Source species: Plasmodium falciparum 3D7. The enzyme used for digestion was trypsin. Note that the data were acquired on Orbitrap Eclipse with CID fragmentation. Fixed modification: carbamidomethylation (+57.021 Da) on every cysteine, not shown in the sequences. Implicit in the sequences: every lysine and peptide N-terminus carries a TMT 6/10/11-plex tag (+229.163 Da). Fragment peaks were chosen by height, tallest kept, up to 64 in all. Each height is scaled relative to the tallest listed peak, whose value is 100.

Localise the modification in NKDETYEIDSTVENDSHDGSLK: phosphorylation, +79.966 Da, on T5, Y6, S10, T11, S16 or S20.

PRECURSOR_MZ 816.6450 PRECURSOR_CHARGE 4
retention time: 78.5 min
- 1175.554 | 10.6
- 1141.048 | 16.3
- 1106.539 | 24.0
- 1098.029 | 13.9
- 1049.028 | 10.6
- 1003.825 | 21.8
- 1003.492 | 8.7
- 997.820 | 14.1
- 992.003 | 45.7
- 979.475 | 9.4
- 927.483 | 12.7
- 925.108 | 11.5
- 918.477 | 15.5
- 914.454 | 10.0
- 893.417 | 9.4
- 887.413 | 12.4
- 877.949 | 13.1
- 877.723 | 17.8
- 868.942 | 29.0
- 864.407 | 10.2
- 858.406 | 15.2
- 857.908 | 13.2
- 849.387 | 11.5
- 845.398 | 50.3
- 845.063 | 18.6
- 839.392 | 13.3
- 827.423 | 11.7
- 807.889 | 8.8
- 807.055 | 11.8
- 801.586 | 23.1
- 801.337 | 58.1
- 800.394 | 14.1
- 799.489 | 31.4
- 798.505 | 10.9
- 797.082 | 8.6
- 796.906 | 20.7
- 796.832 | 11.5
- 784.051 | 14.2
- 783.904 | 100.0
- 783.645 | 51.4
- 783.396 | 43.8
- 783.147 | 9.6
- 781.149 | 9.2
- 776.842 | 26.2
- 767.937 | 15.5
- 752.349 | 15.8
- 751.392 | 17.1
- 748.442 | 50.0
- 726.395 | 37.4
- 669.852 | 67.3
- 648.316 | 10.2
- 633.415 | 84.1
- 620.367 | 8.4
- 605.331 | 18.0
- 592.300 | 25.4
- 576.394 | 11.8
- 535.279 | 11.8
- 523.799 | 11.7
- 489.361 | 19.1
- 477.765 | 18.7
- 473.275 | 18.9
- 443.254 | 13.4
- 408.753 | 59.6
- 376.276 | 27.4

S16 carries the modification: NKDETYEIDSTVENDS(ph)HDGSLK. When tested against y4 at 633.415, y5 at 748.442 and b18^3 at 877.723, the placement at S16 holds and the placement at S20 does not. Compatible with b11^2 at 877.949, b13^2 at 992.003 and b15^2 at 1106.539: S16. Not compatible: T11. S16 accounts for b11^2 at 877.949, b13^2 at 992.003 and b15^2 at 1106.539, which S10 cannot do.

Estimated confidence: very strong, 99%
What each peak is:
y1	376.276
b3^2	408.753
y6^2	443.254
b4^2	473.275
y7-98^2	477.765
y2	489.361
b5^2	523.799
y8-98^2	535.279
y3	576.394
y9-98^2	592.300
b6^2	605.331
y4	633.415
b7^2	669.852
b8^2	726.395
y5	748.442
b9^2	783.904
y13-98^2	800.394
b10^2	827.423
y13^2	849.387
y14-98^2	857.908
y14-98^2+i	858.406
b11-18^2	868.942
b18^3	877.723
b11^2	877.949
y15-98^2	914.454
b12-18^2	918.477
b12^2	927.483
b13^2	992.003
b14^2	1049.028
b15-17^2	1098.029
b15^2	1106.539
b16-98^2	1141.048
y19-98^2	1175.554